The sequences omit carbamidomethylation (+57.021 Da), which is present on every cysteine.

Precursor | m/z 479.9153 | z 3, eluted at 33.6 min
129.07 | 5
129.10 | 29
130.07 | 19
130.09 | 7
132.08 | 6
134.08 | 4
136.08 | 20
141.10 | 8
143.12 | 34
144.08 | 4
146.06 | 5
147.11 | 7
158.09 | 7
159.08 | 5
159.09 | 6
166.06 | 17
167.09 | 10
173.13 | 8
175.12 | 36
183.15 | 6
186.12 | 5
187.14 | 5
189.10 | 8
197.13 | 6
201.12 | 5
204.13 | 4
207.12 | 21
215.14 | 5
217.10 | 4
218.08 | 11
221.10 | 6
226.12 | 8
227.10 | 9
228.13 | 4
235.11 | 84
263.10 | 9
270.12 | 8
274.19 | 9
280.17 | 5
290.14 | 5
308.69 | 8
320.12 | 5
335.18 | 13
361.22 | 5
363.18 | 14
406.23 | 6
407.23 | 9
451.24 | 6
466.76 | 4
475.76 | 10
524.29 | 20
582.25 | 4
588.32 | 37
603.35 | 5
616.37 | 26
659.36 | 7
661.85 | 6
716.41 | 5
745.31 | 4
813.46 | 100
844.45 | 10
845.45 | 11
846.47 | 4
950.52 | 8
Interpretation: DFGAPHPQVQSVR, secure
Chemical formula: C63H96N20O19
Calculated monoisotopic mass: 1436.7161 Da
Intensity explained: 49%
Bonds covered: 10 of 12
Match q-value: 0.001
From protein: Beta-crystallin B2 (CRYBB2, P43320)
Organism: Homo sapiens
Cleavage: one end was not made by the enzyme
Fragment assignments: {"int. GA": 129.07, "y1-NH3": 158.09, "y1": 175.12, "int. PQ": 226.12, "int. QV": 228.13, "a2": 235.11, "b2": 263.10, "y2": 274.19, "b3": 320.12, "y3": 361.22, "int. HPQ": 363.18, "y7++": 407.23, "y8-H2O++": 466.76, "y8++": 475.76, "y9++": 524.29, "y11++": 588.32, "y12++": 661.85, "y6": 716.41, "y7": 813.46, "y8": 950.52}

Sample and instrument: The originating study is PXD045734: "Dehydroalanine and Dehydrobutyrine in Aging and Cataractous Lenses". Sample source (organism): Homo sapiens. The sample: material: lens fiber cells; extract: urea-insoluble fraction; lens region: outer nucleus. Digestion enzyme: trypsin. The instrument in this experiment was Q Exactive; ions were fragmented by HCD.